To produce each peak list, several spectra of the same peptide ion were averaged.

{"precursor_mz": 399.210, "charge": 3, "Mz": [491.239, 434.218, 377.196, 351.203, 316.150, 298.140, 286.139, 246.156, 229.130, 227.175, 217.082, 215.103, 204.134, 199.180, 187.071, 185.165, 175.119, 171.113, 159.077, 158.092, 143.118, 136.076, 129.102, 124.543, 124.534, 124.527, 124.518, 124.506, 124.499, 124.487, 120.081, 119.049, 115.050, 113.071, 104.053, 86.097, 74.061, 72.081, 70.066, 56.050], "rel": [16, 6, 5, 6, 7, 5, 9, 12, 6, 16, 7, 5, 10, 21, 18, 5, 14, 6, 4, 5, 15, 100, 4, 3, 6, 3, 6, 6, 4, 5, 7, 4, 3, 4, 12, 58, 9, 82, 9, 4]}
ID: IIVDTYGGMAR
Confidence in the match: 99%
Lower-ranked matches: none close
Modified residues: none | Chemical formula: C52H86N14O16S | Monoisotopic mass: 1194.6067 Da | Intensity explained: 74% | Backbone bonds with an ion: 6 of 10 | Stretches of unproven order: V3-Y6
Ions assigned: 72.081 Imm-V | 74.061 Imm-T | 86.097 Imm-L/I | 104.053 Imm-M | 115.050 GG internal | 136.076 Imm-Y | 158.092 y1-NH3 | 175.119 y1 | 199.180 a2 | 215.103 VD internal | 217.082 DT internal | 227.175 b2 | 229.130 y2-NH3 | 246.156 y2 | 298.140 VDT-H2O internal | 316.150 VDT internal | 377.196 y3 | 434.218 y4 | 491.239 y5

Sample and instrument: In terms of species, the sample is from Escherichia coli. Fragmentation technique: HCD.